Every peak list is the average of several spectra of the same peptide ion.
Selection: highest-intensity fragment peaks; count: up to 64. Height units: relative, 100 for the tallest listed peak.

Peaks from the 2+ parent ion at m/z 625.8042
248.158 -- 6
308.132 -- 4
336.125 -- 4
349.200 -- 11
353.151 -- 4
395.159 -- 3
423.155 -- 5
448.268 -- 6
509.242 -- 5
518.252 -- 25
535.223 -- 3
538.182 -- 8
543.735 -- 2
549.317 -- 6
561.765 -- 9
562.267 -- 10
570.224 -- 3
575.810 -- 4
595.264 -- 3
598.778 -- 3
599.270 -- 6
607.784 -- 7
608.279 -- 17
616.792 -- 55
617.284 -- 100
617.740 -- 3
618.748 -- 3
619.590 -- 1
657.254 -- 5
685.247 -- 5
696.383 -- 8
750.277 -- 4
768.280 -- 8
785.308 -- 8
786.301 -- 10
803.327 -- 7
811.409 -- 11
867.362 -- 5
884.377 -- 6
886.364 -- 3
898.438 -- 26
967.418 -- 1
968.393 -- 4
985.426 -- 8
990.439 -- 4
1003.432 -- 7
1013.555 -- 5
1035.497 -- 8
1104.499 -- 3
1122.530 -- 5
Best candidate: QSHSDFTVTTK
Match confidence: secure
Also possible: none
PTMs: none | Matched intensity: 78% | Bond coverage: 9 of 10 | Order not shown by the fragments: T10-K11
Peak identities: 617.284 -> parent-NH3 2+, 616.792 -> parent-H2O 2+, 898.438 -> y(8), 518.252 -> y(9) 2+, 811.409 -> y(7), 349.200 -> y(3), 562.267 -> y(10) 2+ isotope, 786.301 -> b(7)-NH3, 561.765 -> y(10) 2+, 1035.497 -> y(9), 696.383 -> y(6), 538.182 -> b(5)-NH3, 785.308 -> b(7)-H2O, 985.426 -> b(9)-H2O, 803.327 -> b(7), 1003.432 -> b(9), 248.158 -> y(2), 884.377 -> b(8)-H2O, 549.317 -> y(5), 448.268 -> y(4), 1122.530 -> y(10), 509.242 -> y(9)-H2O 2+, 423.155 -> b(4)-NH3, 685.247 -> b(6)-NH3, 353.151 -> b(3), 336.125 -> b(3)-NH3, 543.735 -> b(10)-H2O 2+

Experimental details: Source species: Zea mays. Frag. method: CID.